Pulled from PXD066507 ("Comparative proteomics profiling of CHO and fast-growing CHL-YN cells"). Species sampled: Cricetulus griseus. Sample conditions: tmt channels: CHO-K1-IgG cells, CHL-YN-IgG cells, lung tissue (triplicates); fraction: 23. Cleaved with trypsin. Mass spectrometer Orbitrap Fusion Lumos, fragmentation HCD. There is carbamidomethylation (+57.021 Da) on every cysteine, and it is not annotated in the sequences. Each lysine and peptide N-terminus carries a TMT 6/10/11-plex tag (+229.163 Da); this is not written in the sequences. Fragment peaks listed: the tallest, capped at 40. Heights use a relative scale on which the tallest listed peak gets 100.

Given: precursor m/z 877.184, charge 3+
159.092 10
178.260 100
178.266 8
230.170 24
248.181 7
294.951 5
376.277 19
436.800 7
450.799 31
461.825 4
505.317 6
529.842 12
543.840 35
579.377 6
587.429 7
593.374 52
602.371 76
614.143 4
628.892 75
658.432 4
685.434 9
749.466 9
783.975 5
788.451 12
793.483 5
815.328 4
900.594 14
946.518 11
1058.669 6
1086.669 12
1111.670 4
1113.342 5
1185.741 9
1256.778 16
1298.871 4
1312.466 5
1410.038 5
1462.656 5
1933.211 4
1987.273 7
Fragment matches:
376.277	y1
505.317	y2
602.371	y3
788.451	y4
946.518	y6
587.429	b1
900.594	b4
450.799	b4^2+
1086.669	b5
543.840	b5^2+
1185.741	b6
593.374	b6^2+
1256.778	b7
628.892	b7^2+
685.434	b8^2+
749.466	b9^2+
783.975	b10-H2O^2+
159.092	imm. W
230.170	whole tag
Putative peptide: KLAEWVAIQSVSAWPEK (0.99)
Modified residues: only the fixed ones; Molecular formula: C115[13C]12H200N25[15N]3O31; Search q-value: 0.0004; Source protein: Cytosolic non-specific dipeptidase (Cndp2, G3I692); Location: 21-37; Taxon: Cricetulus griseus; Measured neutral mass: 2628.530 Da; Order not shown by the fragments: L2-E4, S10-V11, S12-A13